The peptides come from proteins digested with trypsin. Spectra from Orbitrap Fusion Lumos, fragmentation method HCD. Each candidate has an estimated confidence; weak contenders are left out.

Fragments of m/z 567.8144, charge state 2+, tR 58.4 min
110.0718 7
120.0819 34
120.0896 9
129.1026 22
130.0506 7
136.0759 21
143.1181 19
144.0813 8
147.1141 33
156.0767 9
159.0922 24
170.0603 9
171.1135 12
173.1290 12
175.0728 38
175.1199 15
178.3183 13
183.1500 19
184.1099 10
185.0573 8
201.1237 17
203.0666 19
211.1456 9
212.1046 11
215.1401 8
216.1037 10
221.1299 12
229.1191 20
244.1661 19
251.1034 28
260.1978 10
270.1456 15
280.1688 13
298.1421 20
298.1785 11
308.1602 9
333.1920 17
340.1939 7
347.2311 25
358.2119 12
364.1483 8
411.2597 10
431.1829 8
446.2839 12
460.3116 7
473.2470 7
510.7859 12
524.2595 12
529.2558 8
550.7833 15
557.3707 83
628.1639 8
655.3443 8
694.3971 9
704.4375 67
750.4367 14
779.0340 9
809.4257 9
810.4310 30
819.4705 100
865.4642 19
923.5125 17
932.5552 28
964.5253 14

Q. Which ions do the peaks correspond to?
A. y_7+ at 819.4705, y_5+ at 557.3707, y_6+ at 704.4375, a_2+ at 175.0728, immonium F at 120.0819, y_1+ at 147.1141, y_8+ at 932.5552, y_3+ at 347.2311, y_1-H2O+ at 129.1026, int. LD at 229.1191, b_3-H2O+ at 298.1421, b_2+ at 203.0666, int. PL-CO at 183.1500, int. SL at 201.1237, int. PLS-H2O at 280.1688, int. SL-CO at 173.1290, int. PLS at 298.1785, y_2+ at 260.1978, int. PL at 211.1456, b_4+ at 431.1829, b_2-H2O+ at 185.0573, y_4+ at 460.3116

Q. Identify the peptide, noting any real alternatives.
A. DSLDFPLSLK
Confidence: 90%

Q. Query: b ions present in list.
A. b2 and b4.

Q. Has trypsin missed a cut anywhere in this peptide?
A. No missed sites.

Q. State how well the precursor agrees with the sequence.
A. Calculated m/z: 567.8057; error: +15.3 ppm.